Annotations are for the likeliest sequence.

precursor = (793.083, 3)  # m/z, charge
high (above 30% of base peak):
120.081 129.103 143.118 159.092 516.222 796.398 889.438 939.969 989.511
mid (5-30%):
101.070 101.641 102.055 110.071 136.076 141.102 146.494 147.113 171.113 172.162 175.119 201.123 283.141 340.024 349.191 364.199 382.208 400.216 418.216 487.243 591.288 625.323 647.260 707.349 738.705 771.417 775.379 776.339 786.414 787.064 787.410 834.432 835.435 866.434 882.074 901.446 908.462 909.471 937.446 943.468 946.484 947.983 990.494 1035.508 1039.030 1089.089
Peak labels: y18^2 (989.511); immonium W (159.092); int(AV-CO) (143.118); y15^2 (796.398); y16^2 (889.438); immonium F (120.081); y9 (1035.508); y6 (707.349); y8-H2O (946.484); b4 (400.216); y19^2 (1039.030); b4-H2O (382.208); y7 (835.435); int(AV) (171.113); int(SL) (201.123); b3-H2O (283.141); precursor-NH3^3 (787.410); precursor-H2O^3 (787.064); immonium E (102.055); y1 (175.119); y11^2 (625.323); b5 (487.243); y7^2 (418.216); b7 (786.414); immonium Q (101.070)
Peptide call: GDKVSLWGAVDTLAEKDFAAQR
Confidence: highly likely
PTMs: none
Calculated mass: 2376.2074 Da

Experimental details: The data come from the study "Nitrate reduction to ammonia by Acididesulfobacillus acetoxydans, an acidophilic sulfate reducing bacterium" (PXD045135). The origin of the sample is Acididesulfobacillus acetoxydans. Sample details: strain: DSM 29876; material: cells; medium: anoxic basal medium with glycerol and yeast extract; time: mid-exponential phase; treatment: nitrate as electron acceptor (20 mM nitrate). The proteins underwent trypsin digestion. The measurements used Orbitrap Exploris 480 as the mass spectrometer and HCD for fragmentation.